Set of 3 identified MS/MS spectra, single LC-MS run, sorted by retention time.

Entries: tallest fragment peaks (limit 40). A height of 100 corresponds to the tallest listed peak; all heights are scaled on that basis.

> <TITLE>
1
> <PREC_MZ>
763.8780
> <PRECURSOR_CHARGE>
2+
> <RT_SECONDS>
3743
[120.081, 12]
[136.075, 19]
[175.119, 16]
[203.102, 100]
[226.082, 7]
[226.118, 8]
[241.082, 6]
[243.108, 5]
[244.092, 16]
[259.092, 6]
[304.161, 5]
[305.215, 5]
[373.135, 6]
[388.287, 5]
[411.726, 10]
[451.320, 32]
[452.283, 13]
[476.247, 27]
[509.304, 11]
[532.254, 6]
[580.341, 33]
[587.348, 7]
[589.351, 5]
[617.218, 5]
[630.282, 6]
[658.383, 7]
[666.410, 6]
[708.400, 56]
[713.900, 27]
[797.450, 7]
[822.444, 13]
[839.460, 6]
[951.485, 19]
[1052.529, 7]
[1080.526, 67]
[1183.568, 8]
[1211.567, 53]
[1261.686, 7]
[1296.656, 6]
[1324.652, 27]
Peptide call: [+304.2071]-FGAQNEEMLPS (confidence 99%)
Molecular formula: C60[13C]7H104N14[15N]2O22S; Error: +0.5 ppm; Share of listed intensity explained: 69%; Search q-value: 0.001; Specificity: one end was not made by the enzyme
Ions assigned: 120.081 is immonium F, 203.102 is y2, 226.082 is NE-H2O internal, 241.082 is EE-H2O internal, 243.108 is QN internal, 244.092 is NE internal, 259.092 is EE internal, 305.215 is whole tag, 373.135 is NEE internal, 452.283 is b1, 509.304 is b2, 580.341 is b3, 708.400 is b4, 822.444 is b5, 951.485 is b6, 1052.529 is a7, 1080.526 is b7, 1183.568 is a8, 1211.567 is b8, 1296.656 is a9, 1324.652 is b9

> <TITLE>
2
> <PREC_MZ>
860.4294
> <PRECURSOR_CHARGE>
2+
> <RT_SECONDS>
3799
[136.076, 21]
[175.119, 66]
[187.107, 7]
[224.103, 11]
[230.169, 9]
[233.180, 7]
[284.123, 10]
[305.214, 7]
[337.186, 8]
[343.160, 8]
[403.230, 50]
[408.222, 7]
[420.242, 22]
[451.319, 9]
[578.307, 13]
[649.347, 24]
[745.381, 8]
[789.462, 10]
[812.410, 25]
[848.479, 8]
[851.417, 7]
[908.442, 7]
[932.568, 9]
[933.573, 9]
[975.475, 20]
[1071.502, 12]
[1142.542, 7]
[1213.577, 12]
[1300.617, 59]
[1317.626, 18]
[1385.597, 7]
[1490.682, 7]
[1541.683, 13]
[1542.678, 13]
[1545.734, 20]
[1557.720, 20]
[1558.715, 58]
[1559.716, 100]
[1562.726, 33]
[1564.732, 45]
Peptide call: [+304.2071]-DSAAYYLNDLDR (confidence 99%)
Molecular formula: C69[13C]7H115N17[15N]2O26; Error: +0.4 ppm; Share of listed intensity explained: 50%; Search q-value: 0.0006; Specificity: one end was not made by the enzyme
Ions assigned: 136.076 is immonium Y, 175.119 is y1, 305.214 is whole tag, 343.160 is LND internal, 403.230 is y3, 420.242 is b1, 578.307 is b3, 649.347 is b4, 745.381 is y6, 812.410 is b5, 851.417 is precursor-H2O 2+, 908.442 is y7, 975.475 is b6, 1071.502 is y8, 1142.542 is y9, 1213.577 is y10, 1300.617 is y11, 1317.626 is b9, 1545.734 is b11

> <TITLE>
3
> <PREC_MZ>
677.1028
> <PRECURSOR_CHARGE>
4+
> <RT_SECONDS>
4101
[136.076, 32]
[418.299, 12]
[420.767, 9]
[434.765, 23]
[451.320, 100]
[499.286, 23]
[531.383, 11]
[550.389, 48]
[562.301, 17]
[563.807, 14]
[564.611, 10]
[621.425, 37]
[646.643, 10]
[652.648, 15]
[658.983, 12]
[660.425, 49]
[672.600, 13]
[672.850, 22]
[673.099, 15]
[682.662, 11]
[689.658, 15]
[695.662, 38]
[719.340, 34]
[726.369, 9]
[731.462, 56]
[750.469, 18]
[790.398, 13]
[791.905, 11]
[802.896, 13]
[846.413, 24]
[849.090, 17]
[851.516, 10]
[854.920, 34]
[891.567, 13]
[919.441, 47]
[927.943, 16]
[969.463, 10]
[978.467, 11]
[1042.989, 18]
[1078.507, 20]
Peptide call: [+304.2071]-LLEAHEEQNVDSYTEAVK[+304.2071] with a sodium ion in place of a proton (+21.982 Da); the site is not settled (confidence 90%)
Ions assigned: 136.076 is immonium Y, 418.299 is b1, 434.765 is b5 2+, 451.320 is y1, 499.286 is b6 2+, 531.383 is b2, 550.389 is y2, 563.807 is b7 2+, 621.425 is y3, 658.983 is y14 3+, 660.425 is b3, 672.600 is precursor-H2O 4+, 672.850 is precursor-NH3 4+, 673.099 is precursor-NH3 4+ isotope, 682.662 is y15 3+, 726.369 is y10 2+, 731.462 is b4, 750.469 is y4, 790.398 is y11 2+, 802.896 is b11 2+, 846.413 is b12 2+, 851.516 is y5, 854.920 is y12 2+, 919.441 is y13 2+, 927.943 is b13 2+, 969.463 is b14-H2O 2+, 978.467 is b14 2+, 1042.989 is b15 2+, 1078.507 is b16 2+

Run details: In terms of species, the sample is from Mus musculus. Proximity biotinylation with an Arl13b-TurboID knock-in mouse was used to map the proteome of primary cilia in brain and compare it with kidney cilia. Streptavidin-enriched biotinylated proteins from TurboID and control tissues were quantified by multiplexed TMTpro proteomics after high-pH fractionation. Proteins were proteolysed with trypsin. The fragments were produced by HCD.